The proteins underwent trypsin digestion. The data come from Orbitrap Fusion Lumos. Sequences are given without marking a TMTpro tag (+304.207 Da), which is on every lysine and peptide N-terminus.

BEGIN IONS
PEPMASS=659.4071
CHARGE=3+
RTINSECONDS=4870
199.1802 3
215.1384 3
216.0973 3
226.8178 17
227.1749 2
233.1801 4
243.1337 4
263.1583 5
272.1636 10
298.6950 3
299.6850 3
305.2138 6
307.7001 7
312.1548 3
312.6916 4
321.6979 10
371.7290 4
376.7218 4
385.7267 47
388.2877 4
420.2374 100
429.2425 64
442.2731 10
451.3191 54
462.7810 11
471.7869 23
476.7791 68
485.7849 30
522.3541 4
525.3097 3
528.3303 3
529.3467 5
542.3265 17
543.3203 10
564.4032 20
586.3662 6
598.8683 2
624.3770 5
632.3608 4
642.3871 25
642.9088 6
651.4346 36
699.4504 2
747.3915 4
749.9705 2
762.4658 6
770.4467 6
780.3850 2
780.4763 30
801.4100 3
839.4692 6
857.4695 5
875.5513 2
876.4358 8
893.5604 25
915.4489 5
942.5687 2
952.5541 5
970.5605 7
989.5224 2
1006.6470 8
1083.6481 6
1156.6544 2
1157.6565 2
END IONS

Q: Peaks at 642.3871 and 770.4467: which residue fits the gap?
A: The spacing of 128.0596 matches glutamine (Q), whose residue mass is 128.0586.

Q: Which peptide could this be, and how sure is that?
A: HTVQSLIIESLK (confidence 99%)

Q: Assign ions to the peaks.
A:
  199.18 int LI-CO
  215.14 int IE-CO
  216.10 int QS
  227.17 int LI
  243.13 int IE
  263.16 b2-H2O^2
  272.16 b2^2
  305.21 tag ion
  312.69 b3-H2O^2
  321.70 b3^2
  376.72 b4-H2O^2
  385.73 b4^2
  420.24 b5-H2O^2
  429.24 b5^2
  442.27 b1
  451.32 y1
  476.78 b6-H2O^2
  485.78 b6^2
  525.31 b2-H2O
  542.33 b7^2
  543.32 b2
  564.40 y2
  598.87 b8^2
  624.38 b3-H2O
  642.39 b3
  651.43 y3
  762.47 y4-H2O
  770.45 b4
  780.48 y4
  839.47 b5-H2O
  875.55 y5-H2O
  893.56 y5
  942.57 a6
  952.55 b6-H2O
  970.56 b6
  1006.65 y6
  1083.65 b7

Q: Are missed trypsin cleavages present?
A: No missed sites.

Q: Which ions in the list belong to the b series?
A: b1, b2, b3, b4, b5, b6, b7 and b8.

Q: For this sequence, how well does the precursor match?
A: The computed m/z is 659.4060; the error is therefore +1.6 ppm.